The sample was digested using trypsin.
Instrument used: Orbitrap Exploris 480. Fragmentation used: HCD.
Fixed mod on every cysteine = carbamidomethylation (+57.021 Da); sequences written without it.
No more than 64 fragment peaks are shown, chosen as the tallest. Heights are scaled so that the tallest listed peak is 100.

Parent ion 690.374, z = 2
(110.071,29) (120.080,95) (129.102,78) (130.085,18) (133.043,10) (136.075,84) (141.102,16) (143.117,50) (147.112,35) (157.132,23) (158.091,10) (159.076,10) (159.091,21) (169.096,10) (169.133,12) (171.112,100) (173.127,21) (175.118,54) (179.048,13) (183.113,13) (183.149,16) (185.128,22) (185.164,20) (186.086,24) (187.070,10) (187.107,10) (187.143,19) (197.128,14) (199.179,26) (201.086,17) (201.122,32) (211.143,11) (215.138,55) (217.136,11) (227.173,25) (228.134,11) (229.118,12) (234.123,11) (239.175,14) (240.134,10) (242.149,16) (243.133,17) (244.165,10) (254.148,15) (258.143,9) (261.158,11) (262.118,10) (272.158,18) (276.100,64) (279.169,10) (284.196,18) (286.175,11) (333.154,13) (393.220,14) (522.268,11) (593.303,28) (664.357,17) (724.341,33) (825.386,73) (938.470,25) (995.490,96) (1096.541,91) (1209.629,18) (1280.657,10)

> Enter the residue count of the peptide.
Residues: 13.

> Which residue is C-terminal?
R, that is, arginine.

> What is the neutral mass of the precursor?
Neutral mass = 2 × (m/z − 1.00728) = 1378.733 Da.

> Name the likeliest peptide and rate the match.
VALTGLTMAEAFR 0.99

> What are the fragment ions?
175.118: y(1), 393.220: y(3), 522.268: y(4), 593.303: y(5), 724.341: y(6), 825.386: y(7), 938.470: y(8), 995.490: y(9), 1096.541: y(10), 1209.629: y(11), 1280.657: y(12), 171.112: b(2), 284.196: b(3), 158.091: y(1)-NH3, 143.117: a(2), 157.132: int AL-CO, 159.076: int TG, 185.128: int AL, 187.143: int LT-CO, 197.128: int LT-H2O, 201.086: int AE, 215.138: int LT, 254.148: int LTG-H2O, 272.158: int LTG, 286.175: int ALT, 120.080: imm F

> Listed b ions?
b2 and b3.

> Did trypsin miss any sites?
No.